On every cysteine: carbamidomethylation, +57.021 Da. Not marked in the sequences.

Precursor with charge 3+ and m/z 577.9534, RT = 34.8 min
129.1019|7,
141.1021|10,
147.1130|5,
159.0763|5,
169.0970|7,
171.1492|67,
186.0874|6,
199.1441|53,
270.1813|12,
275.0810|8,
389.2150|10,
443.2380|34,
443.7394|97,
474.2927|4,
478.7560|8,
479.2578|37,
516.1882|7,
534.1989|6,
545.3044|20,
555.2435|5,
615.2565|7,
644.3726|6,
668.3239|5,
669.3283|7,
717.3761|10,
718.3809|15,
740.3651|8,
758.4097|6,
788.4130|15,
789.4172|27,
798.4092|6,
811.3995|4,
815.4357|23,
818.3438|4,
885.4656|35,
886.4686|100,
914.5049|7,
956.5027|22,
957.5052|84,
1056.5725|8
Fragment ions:
y1 +K: 147.11
y3 +NQ: 389.22
y5 +GV: 545.30
y6 +V: 644.37
y7 +N: 758.41
y8 +G: 815.44
y9 +V: 914.50
b2 +NC: 275.08
b5 +SAT: 534.20
b8 +VGQ: 818.34
y1-H2O: 129.10
y8-NH3: 798.41
b5-H2O: 516.19
b6-H2O: 615.26
Peptide: NCSATVGQVGNVGVNQK
P(correct): 90%
Elemental formula: C69H118N24O26S
Calculated monoisotopic mass: 1730.8370 Da
Share of listed intensity explained: 15%
Backbone bonds with an ion: 9 of 16
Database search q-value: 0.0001
Precursor neutral mass: 1730.838 Da
Stretches of unproven order: N1-C2, S3-T5, V6-Q8, G13-V14, N15-Q16

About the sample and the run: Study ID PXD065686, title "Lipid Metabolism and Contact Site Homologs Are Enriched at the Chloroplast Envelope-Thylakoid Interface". The sample was prepared from Lathyrus oleraceus. Conditions of this sample: material: chloroplast membrane fraction; extract: sucrose gradient membrane fraction, in-gel tryptic digest. Digestion enzyme: trypsin. Data were collected on Orbitrap Eclipse.